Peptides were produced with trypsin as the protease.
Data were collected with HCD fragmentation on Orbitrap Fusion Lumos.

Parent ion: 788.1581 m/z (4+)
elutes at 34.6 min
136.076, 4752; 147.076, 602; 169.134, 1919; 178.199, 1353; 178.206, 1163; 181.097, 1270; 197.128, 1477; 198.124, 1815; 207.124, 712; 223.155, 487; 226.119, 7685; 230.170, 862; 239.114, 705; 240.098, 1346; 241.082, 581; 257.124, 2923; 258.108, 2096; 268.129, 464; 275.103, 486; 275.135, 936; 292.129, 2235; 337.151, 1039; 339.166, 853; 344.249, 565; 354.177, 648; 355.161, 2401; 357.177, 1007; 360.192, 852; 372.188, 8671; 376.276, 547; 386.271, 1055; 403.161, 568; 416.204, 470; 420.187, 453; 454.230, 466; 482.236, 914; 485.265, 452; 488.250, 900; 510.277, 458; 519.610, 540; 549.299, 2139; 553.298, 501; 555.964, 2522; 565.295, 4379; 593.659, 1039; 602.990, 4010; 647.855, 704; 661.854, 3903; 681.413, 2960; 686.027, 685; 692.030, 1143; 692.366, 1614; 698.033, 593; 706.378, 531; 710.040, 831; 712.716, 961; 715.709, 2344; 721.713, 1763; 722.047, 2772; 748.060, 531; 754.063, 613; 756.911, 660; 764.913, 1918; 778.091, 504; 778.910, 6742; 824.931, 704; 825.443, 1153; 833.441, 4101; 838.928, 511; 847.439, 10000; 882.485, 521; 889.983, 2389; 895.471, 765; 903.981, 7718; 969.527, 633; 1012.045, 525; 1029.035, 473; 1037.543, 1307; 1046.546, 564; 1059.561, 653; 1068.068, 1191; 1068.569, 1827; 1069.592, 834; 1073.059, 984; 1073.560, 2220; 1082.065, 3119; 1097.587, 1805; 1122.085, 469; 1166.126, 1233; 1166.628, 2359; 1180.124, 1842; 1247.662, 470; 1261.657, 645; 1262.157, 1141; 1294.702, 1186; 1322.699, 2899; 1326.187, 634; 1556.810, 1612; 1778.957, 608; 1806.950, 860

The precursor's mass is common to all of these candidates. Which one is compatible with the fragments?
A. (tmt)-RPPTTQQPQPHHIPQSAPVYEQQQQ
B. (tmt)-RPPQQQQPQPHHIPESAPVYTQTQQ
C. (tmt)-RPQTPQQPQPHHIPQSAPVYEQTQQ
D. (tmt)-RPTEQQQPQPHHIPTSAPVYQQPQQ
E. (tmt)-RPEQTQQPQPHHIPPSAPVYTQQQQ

(tmt)-RPTEQQQPQPHHIPTSAPVYQQPQQ, labeled D. Looking at matched b and y ions, we get 4 for A, 3 for B, 3 for C, 25 for D and 17 for E.

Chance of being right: 99%
Marked peaks: 136.076 = imm. Y, 147.076 = y1, 169.134 = int. PV-CO, 197.128 = int. PV, 198.124 = int. QP-CO, 226.119 = int. QP, 230.170 = cleaved tag, 257.124 = y2-H2O, 258.108 = y2-NH3, 275.135 = y2, 292.129 = int. YQ, 354.177 = y3-H2O, 355.161 = y3-NH3, 357.177 = int. PTSA, 360.192 = int. PVY, 372.188 = y3, 386.271 = b1, 420.187 = int. YQQ, 454.230 = int. PTSAP, 482.236 = y4-H2O, 485.265 = b6^2+, 488.250 = int. PVYQ, 519.610 = b11^3+, 549.299 = b7^2+, 553.298 = int. PTSAPV, 565.295 = b12^3+, 602.990 = b13^3+, 661.854 = b9^2+, 698.033 = b16^3+, 721.713 = b17^3+, 722.047 = b17^3+ isotope, 754.063 = b18^3+, 778.910 = b11^2+, 838.928 = b12-NH3^2+, 847.439 = b12^2+, 895.471 = b13-NH3^2+, 903.981 = b13^2+, 969.527 = b6, 1037.543 = b16-H2O^2+, 1046.546 = b16^2+, 1069.592 = a7, 1073.059 = b17-H2O^2+, 1073.560 = b17-NH3^2+, 1082.065 = b17^2+, 1097.587 = b7, 1122.085 = b18-NH3^2+, 1180.124 = b19^2+, 1261.657 = b20^2+, 1262.157 = b20^2+ isotope, 1294.702 = a9, 1322.699 = b9, 1556.810 = b11, 1778.957 = a13, 1806.950 = b13